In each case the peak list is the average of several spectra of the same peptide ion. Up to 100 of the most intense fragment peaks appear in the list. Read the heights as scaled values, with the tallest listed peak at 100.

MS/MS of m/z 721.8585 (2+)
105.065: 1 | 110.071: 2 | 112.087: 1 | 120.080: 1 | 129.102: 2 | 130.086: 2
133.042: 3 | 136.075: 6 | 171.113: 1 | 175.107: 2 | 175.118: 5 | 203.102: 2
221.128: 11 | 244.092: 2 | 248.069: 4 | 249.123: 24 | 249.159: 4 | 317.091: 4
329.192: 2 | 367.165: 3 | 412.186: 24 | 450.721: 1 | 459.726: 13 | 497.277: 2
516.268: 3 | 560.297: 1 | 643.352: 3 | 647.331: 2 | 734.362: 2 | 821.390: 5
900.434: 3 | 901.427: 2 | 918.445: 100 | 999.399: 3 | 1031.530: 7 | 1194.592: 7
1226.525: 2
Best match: TFYIPSSSKRPC[Carbamidomethyl] (confident)
Modifications: carbamidomethylation on C12
Theoretical neutral mass: 1441.7024 Da
Intensity explained: 84%
Cleavages seen: 7 of 11
Order not fixed by the main ion series: T1-F2, K9-C12
Peak labels:
m/z 560.297: y4
m/z 647.331: y5
m/z 734.362: y6
m/z 821.390: y7
m/z 918.445: y8
m/z 459.726: y8^2
m/z 1031.530: y9
m/z 516.268: y9^2
m/z 1194.592: y10
m/z 249.123: b2
m/z 412.186: b3
m/z 900.434: y8-H2O
m/z 901.427: y8-NH3
m/z 450.721: y8-H2O^2
m/z 221.128: a2
m/z 643.352: internal-PSSSKR
m/z 112.087: Imm-R-NH3
m/z 120.080: Imm-F
m/z 133.042: Imm-C(cam)
m/z 136.075: Imm-Y

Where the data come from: In terms of species, the sample is from Homo sapiens. Fragmentation was carried out by HCD.